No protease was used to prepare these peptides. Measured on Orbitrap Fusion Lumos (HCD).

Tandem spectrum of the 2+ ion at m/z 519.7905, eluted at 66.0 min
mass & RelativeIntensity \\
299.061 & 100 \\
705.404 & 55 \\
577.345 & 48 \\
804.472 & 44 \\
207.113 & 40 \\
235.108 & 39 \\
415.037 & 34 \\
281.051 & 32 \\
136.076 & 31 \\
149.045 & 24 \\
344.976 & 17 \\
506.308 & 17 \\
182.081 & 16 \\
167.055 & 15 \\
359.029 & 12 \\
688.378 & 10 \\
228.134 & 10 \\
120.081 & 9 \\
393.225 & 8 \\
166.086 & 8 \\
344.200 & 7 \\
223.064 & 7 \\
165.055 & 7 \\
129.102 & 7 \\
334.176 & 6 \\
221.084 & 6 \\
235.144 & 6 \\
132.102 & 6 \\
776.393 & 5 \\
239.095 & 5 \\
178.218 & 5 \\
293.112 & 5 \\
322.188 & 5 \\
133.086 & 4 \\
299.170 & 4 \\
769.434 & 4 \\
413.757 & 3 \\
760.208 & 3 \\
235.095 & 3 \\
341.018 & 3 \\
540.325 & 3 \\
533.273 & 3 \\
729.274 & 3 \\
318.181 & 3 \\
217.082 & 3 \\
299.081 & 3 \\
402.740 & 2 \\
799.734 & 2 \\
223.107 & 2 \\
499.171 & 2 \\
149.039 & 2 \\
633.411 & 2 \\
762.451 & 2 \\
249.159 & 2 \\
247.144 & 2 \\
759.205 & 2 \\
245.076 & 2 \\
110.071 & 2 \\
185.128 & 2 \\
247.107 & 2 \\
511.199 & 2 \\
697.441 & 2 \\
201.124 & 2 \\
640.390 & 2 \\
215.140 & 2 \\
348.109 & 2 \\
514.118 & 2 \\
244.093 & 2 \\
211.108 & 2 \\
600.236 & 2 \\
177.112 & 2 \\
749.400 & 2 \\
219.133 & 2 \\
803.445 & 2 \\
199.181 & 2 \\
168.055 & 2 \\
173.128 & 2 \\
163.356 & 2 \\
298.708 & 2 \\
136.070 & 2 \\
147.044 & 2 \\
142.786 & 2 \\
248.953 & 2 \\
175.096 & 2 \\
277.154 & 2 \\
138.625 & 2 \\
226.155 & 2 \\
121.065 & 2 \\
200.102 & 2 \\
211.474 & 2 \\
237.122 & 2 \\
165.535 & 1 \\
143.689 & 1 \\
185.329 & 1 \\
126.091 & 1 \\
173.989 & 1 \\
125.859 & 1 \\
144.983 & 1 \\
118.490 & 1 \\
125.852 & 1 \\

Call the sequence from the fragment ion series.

Taking the precursor at m/z 519.7905 with its charge of 2+, we get a neutral mass of 1037.566 Da.

y ions, from the C-terminus, starting at water plus a proton (19.018):
y1 166.086: +147.068 = F
y2 322.188: +156.102 = R
y3 393.225: +71.037 = A
y4 506.308: +113.083 = L/I
y5 577.345: +71.037 = A
y6 705.404: +128.059 = Q
y7 804.472: +99.068 = V
Between the last y ion and the whole peptide (MH+): 234.10 = a gap, perhaps A + Y, or F + S, or H + P

The b series goes from the N-terminus, and its starting value is a proton (1.007):
b2 235.108: +234.101 = a gap, perhaps A + Y, or F + S, or H + P
b3 334.176: +99.068 = V
b5 533.273: +199.097 = a gap, perhaps A + Q

What the steps support is <gap 234.101>VQALARF; they leave the rest open. Read L as L or I.

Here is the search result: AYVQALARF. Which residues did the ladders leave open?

AY weighs 234.100, for the gap of 234.101.
Its calculated mass is 1037.566 Da, and the precursor gives 1037.566.

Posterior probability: 0.99
Peak labels: imm. F = 120.08, imm. Y = 136.08, y(1) = 166.09, int AL = 185.13, int QA = 200.10, a(2) = 207.11, int VQ = 228.13, b(2) = 235.11, int VQA = 299.17, y(2) = 322.19, b(3) = 334.18, y(3) = 393.23, y(7)^2 = 402.74, y(4) = 506.31, b(5) = 533.27, y(5) = 577.35, y(6)-NH3 = 688.38, y(6) = 705.40, y(7) = 804.47